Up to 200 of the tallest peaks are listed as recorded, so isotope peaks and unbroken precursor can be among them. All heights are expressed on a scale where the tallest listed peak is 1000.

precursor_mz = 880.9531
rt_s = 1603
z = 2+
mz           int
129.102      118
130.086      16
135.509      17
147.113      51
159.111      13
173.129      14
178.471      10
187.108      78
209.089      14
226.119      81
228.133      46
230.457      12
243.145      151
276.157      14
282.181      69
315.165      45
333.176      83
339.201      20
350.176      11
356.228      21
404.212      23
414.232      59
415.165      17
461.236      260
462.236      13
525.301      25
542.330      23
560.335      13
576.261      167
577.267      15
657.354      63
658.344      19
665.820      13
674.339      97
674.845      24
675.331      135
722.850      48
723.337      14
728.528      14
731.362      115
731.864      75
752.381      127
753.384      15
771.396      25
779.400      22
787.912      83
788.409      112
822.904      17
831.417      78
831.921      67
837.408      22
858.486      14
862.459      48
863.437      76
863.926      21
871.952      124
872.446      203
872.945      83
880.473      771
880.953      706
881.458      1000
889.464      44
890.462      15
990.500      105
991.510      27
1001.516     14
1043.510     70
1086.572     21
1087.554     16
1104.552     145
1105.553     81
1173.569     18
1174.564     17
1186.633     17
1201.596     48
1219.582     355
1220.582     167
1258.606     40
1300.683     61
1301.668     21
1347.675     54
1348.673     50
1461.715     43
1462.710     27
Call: VSINKDNTTIVDGAGEK
Reliability: 99%
Close rivals: none in contention
PTMs: none | Elemental formula: C73H125N21O29 | Mass error: -2.0 ppm | Share of listed intensity explained: 76% | Backbone bonds with an ion: 16 of 16 | Protein's organism: Paracoccus denitrificans | Neutral mass: 1759.892 Da | Order taken from the database: none
Identified fragments:
| m/z | ion |
|---|---|
| 129.102 | y1-H2O+ |
| 130.086 | y1-NH3+ |
| 147.113 | y1+ |
| 159.111 | a2+ |
| 187.108 | b2+ |
| 228.133 | int IN |
| 243.145 | int NK |
| 276.157 | y2+ |
| 282.181 | b3-H2O+ |
| 315.165 | y3-H2O+ |
| 333.176 | y3+ |
| 356.228 | int INK |
| 404.212 | y4+ |
| 414.232 | b4+ |
| 461.236 | y5+ |
| 462.236 | y5+ M+1 |
| 525.301 | b5-NH3+ |
| 542.330 | b5+ |
| 576.261 | y6+ |
| 577.267 | y6+ M+1 |
| 657.354 | b6+ |
| 665.820 | y13-NH3++ |
| 674.339 | y13++ |
| 674.845 | y13++ M+1 |
| 675.331 | y7+ |
| 722.850 | y14-NH3++ |
| 731.362 | y14++ |
| 731.864 | y14++ M+1 |
| 771.396 | b7+ |
| 779.400 | y15-NH3++ |
| 787.912 | y15++ |
| 788.409 | y8+ |
| 822.904 | y16-NH3++ |
| 831.417 | y16++ |
| 831.921 | y16++ M+1 |
| 871.952 | p-H2O++ |
| 872.446 | b8+ |
| 880.953 | p++ |
| 881.458 | p++ M+1 |
| 889.464 | y9+ |
| 890.462 | y9+ M+1 |
| 990.500 | y10+ |
| 991.510 | y10+ M+1 |
| 1086.572 | b10+ |
| 1104.552 | y11+ |
| 1105.553 | y11+ M+1 |
| 1219.582 | y12+ |
| 1220.582 | y12+ M+1 |
| 1300.683 | b12+ |
| 1347.675 | y13+ |
| 1348.673 | y13+ M+1 |
| 1461.715 | y14+ |
| 1462.710 | y14+ M+1 |

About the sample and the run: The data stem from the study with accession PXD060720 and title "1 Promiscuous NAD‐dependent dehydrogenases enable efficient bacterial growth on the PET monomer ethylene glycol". Sample species: Paracoccus denitrificans SD1. Sample details: material: cells. The protease used was trypsin. Fragmentation by HCD; spectra measured on Orbitrap Exploris 480.